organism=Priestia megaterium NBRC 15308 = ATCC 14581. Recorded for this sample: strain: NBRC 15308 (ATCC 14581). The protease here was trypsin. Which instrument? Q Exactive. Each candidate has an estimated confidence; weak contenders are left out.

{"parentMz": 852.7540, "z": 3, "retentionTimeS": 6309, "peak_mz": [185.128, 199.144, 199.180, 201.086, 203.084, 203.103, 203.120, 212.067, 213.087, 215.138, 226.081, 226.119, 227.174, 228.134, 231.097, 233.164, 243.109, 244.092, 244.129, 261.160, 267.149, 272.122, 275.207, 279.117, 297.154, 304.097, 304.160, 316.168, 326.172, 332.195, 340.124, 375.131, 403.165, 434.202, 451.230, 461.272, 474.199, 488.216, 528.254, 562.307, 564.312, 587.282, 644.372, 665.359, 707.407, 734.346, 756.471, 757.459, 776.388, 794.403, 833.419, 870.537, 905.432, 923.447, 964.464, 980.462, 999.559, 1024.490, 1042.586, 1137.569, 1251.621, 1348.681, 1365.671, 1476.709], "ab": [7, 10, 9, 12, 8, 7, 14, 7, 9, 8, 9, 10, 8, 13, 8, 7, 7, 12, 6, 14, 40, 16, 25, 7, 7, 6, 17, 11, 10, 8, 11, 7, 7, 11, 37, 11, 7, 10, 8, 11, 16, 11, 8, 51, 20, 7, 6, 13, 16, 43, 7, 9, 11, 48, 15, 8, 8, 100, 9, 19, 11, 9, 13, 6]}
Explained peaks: 1024.49 [y8], 665.36 [y5], 923.45 [y7], 794.40 [y6], 451.23 [y3], 1137.57 [y9], 304.16 [y2], 272.12 [internal-VGD], 776.39 [y6-H2O], 564.31 [y4], 964.46 [b9], 261.16 [internal-LF], 1365.67 [y11], 228.13 [internal-VQ], 1251.62 [y10], 434.20 [y3-NH3], 316.17 [internal-MAL], 905.43 [y7-H2O], 199.14 [b2], 226.12 [y3++], 213.09 [internal-TE-H2O], 203.08 [internal-MA], 332.20 [internal-ALF], 215.14 [internal-LT], 231.10 [internal-TE], 403.17 [internal-VGDM], 233.16 [internal-LF-CO], 185.13 [internal-AL], 279.12 [internal-FM], 833.42 [b8], 243.11 [internal-QN], 375.13 [internal-GDMA], 203.10 [internal-TE-CO], 304.10 [internal-GDM], 1476.71 [y12-NH3]
Proposed sequence: VVGDMALFMVQNNLTEETLFER
Confidence in the match: 99%
Not ruled out: n/a
Modifications: none
Chemical formula: C112H178N28O36S2
Cleavages seen: 13 of 21
Protein: Pyruvate carboxylase (pyc, A0A0B6AIT7)
Position in protein: 883-904